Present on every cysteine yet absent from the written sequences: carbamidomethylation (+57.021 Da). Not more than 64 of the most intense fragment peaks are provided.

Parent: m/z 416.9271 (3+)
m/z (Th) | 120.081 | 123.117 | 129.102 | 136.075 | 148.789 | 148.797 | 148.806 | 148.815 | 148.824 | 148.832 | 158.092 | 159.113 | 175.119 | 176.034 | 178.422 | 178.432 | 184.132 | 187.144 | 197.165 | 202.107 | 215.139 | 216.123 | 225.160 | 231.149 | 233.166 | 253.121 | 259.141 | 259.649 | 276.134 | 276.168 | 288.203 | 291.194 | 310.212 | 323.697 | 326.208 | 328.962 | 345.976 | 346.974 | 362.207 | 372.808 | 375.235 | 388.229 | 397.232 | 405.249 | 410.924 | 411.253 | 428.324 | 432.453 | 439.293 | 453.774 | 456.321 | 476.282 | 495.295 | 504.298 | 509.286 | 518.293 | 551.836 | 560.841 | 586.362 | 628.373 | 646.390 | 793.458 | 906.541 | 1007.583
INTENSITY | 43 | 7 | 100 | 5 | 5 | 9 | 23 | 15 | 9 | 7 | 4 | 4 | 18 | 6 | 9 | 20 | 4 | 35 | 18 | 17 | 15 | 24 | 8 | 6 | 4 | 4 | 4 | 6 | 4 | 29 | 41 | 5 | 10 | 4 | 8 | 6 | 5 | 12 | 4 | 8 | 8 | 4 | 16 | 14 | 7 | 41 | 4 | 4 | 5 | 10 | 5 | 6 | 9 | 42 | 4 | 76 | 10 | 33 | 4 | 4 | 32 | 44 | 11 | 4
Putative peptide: KLTIFKTELR
Conf.: 99%
Modified residues: none | Molecular formula: C58H101N15O15 | Calculated monoisotopic mass: 1247.7602 Da | Precursor error: -0.5 ppm | Backbone bonds with an ion: 8 of 9 | From protein: Apolipoprotein B-100 (APOB, P04114) | Residues: 4035-4044 | Taxon: Homo sapiens | Neutral mass: 1247.759 Da
Peak labels:
| m/z | ion |
|---|---|
| 518.293 | y4 |
| 793.458 | y6 |
| 120.081 | F immonium |
| 504.298 | y8^2 |
| 288.203 | y2 |
| 411.253 | precursor-NH3^3 |
| 187.144 | internal LT-CO |
| 560.841 | y9^2 |
| 646.390 | y5 |
| 276.168 | internal FK |
| 175.119 | y1 |
| 397.232 | y6^2 |
| 215.139 | internal LT |
| 906.541 | y7 |
| 453.774 | y7^2 |
| 551.836 | y9-H2O^2 |
| 495.295 | y8-H2O^2 |
| 326.208 | b3-NH3 |
| 225.160 | b2-NH3 |
| 410.924 | precursor-H2O^3 |
| 259.649 | y4^2 |
| 456.321 | b4 |
| 439.293 | b4-NH3 |
| 323.697 | y5^2 |
| 628.373 | y5-H2O |
| 388.229 | y6-H2O^2 |
| 158.092 | y1-NH3 |
| 428.324 | a4 |
| 1007.583 | y8 |
| 362.207 | internal TIF |
| 586.362 | b5-NH3 |

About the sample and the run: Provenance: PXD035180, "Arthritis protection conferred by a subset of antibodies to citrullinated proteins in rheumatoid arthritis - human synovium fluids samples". Biological source: Homo sapiens. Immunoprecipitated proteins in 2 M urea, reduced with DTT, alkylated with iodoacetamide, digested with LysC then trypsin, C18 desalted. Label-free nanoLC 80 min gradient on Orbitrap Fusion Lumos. Conditions of this sample: material: synovial fluid, immunoprecipitated; clinical group: rheumatoid arthritis. Digest: trypsin. Note that the data were acquired on Orbitrap Fusion Lumos with HCD fragmentation.